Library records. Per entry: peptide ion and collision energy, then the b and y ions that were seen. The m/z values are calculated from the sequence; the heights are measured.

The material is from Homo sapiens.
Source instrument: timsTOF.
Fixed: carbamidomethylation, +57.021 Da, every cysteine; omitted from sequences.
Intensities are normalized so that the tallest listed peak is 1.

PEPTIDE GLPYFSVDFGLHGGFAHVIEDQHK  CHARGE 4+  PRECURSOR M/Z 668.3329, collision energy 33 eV
412.23 0.62 (y3)
656.30 0.41 (y5)
669.33 0.48 (y12²⁺)
737.86 0.98 (y13²⁺)
764.40 0.33 (b7)
769.38 0.39 (y6)
794.40 0.75 (y14²⁺)
822.92 0.77 (y15²⁺)
953.96 0.64 (y17²⁺)
1005.51 1.00 (y8)
1047.01 0.43 (y19²⁺)
1076.55 0.18 (y9)
1120.55 0.79 (y20²⁺)

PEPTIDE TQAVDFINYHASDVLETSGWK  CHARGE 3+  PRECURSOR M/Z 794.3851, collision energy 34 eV
400.22 0.82 (b4)
515.25 0.25 (b5)
578.29 0.57 (y5)
860.42 0.68 (y15²⁺)
902.43 1.00 (b16²⁺)
919.49 0.42 (y8)
933.95 0.66 (y16²⁺)
991.47 0.37 (y17²⁺)
1076.52 0.58 (y19²⁺)

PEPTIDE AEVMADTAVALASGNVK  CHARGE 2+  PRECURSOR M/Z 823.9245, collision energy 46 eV
504.28 0.67 (y5)
575.31 0.80 (y6)
688.40 0.75 (y7)
759.44 0.38 (y8)
789.34 0.86 (b8)
858.50 1.00 (y9)
929.54 0.69 (y10)
1030.59 1.00 (y11)
1216.65 0.30 (y13)
1347.69 0.91 (y14)

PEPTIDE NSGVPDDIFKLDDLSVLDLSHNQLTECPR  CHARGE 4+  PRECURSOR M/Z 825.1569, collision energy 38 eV
259.10 0.61 (b3)
432.20 0.70 (y3)
561.24 0.47 (y4)
662.29 0.82 (y5)
775.38 0.77 (y6)
791.89 0.48 (y13²⁺)
808.89 1.00 (b15²⁺)
884.94 0.59 (y15²⁺)
1113.05 0.50 (y19²⁺)
1154.54 0.42 (y9)
1241.57 0.20 (y10)

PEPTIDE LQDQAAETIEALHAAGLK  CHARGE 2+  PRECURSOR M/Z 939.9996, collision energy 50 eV
242.15 0.18 (b2)
357.18 1.00 (b3)
556.27 0.21 (b5)
596.35 0.75 (y6)
709.44 0.19 (y7)
780.47 0.46 (y8)
909.52 0.27 (y9)
1022.60 0.25 (y10)
1099.53 0.36 (b10)
1123.65 0.35 (y11)
1252.69 0.11 (y12)
1323.73 0.16 (y13)

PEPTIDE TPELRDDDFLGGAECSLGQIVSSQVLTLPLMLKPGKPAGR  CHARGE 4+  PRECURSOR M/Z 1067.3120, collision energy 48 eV
400.23 0.73 (y4)
441.23 0.36 (b4)
597.34 0.39 (b5)
632.88 0.67 (y12²⁺)
658.81 0.65 (b12²⁺)
682.40 0.29 (y7)
712.36 0.19 (b6)
739.95 0.84 (y14²⁺)
758.85 0.62 (b14²⁺)
796.49 1.00 (y15²⁺)
827.39 0.36 (b7)
882.38 0.69 (b16²⁺)
942.42 0.58 (b8)
953.57 0.71 (y18²⁺)
967.43 0.63 (b18²⁺)
997.08 0.71 (y19²⁺)
1031.46 0.32 (b19²⁺)
1046.62 0.96 (y20²⁺)
1088.00 0.73 (b20²⁺)
1089.48 0.51 (b9)
1103.16 0.42 (y21²⁺)
1167.19 0.41 (y22²⁺)
1167.70 0.52 (y11)
1195.70 0.81 (y23²⁺)
1202.57 0.27 (b10)

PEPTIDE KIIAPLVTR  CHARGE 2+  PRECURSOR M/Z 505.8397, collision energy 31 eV
426.31 0.38 (b4)
488.32 0.42 (y4)
585.37 1.00 (y5)
656.41 0.61 (y6)
769.49 0.87 (y7)
882.58 0.38 (y8)

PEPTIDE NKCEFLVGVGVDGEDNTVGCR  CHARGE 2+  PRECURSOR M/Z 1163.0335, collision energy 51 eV
335.15 0.62 (y2)
792.37 0.32 (b6)
821.36 1.00 (y7)
891.44 0.62 (b7)
948.46 0.52 (b8)
1104.55 0.90 (b10)
1375.67 0.11 (b13)
1434.63 0.13 (y14)
1504.71 0.38 (b14)

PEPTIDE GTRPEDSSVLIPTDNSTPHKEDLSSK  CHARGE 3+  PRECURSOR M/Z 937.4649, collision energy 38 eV
434.26 0.43 (y4)
520.77 0.72 (y9²⁺)
571.30 0.61 (y10²⁺)
578.30 0.53 (b11²⁺)
656.30 0.44 (b6)
671.83 0.67 (y12²⁺)
678.33 0.21 (y6)
806.43 1.00 (y7)
828.40 0.53 (y15²⁺)
929.43 0.45 (b9)
1040.54 0.08 (y9)
1042.52 0.40 (b10)
1155.60 0.31 (b11)

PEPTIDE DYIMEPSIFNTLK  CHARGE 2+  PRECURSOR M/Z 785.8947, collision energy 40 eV
279.10 0.70 (b2)
361.24 0.75 (y3)
392.18 1.00 (b3)
475.29 0.35 (y4)
523.22 0.80 (b4)
622.36 0.31 (y5)
652.26 0.12 (b5)
735.44 0.31 (y6)
822.47 0.28 (y7)
919.52 0.75 (y8)
1048.57 0.29 (y9)
1179.61 0.75 (y10)
1292.69 0.35 (y11)

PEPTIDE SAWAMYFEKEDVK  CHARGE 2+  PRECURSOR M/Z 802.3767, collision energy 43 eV
246.18 0.90 (y2)
345.16 0.38 (b3)
416.19 1.00 (b4)
710.30 0.71 (b6)
894.46 0.75 (y7)
1057.52 0.49 (y8)
1188.56 0.40 (y9)

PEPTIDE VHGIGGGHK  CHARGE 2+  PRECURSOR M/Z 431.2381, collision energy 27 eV
237.13 0.21 (b2)
284.17 1.00 (y2)
341.19 0.32 (y3)
398.21 0.25 (y4)
455.24 0.44 (y5)
568.32 0.41 (y6)
578.30 0.41 (b7)
625.34 0.36 (y7)
715.36 0.17 (b8)
762.40 0.28 (y8)